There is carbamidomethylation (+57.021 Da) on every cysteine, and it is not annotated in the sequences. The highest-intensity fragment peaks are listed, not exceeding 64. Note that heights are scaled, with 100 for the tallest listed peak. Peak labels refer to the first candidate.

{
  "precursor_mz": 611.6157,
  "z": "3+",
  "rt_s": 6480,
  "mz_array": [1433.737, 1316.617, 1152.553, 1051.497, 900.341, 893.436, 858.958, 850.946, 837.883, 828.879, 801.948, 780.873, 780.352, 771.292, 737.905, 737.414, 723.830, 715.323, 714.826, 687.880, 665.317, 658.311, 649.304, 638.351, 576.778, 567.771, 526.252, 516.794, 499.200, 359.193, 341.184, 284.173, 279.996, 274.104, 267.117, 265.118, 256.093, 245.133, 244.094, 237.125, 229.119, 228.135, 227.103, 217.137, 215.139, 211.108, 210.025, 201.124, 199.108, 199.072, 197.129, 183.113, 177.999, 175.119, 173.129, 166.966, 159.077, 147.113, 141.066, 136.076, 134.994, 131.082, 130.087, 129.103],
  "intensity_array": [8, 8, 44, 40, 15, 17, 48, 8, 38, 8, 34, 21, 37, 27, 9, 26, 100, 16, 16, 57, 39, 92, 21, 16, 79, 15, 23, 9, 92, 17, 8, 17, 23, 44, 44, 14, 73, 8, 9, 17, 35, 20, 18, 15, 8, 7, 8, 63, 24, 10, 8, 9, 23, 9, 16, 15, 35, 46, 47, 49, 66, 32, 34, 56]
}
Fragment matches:
y1-H2O: 129.10
y1-NH3: 130.09
a2: 131.08
immonium Y: 136.08
b2-H2O: 141.07
y1: 147.11
b2: 159.08
int TL-H2O: 197.13
int DI-CO: 201.12
int TL: 215.14
int IM-CO: 217.14
int DI: 229.12
int YT-CO: 237.13
int IM: 245.13
b3-H2O: 256.09
int YT: 265.12
b3: 274.10
y8(2+): 526.25
y9-H2O(2+): 567.77
y9(2+): 576.78
y10-H2O(2+): 649.30
y10(2+): 658.31
y4: 665.32
y11-H2O(2+): 714.83
y11-NH3(2+): 715.32
y11(2+): 723.83
y5: 780.35
y13-H2O(2+): 828.88
y13(2+): 837.88
y6: 893.44
y8: 1051.50
y9: 1152.55
Putative peptide: GTDIMYTGTLDCW(+15.99)RK
Reliability: 75%

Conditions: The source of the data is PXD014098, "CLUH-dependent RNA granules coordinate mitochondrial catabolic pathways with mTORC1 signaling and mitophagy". The origin of the sample is Mus musculus. Proteins were digested with trypsin. Fragment spectra were generated by HCD and measured on Q Exactive.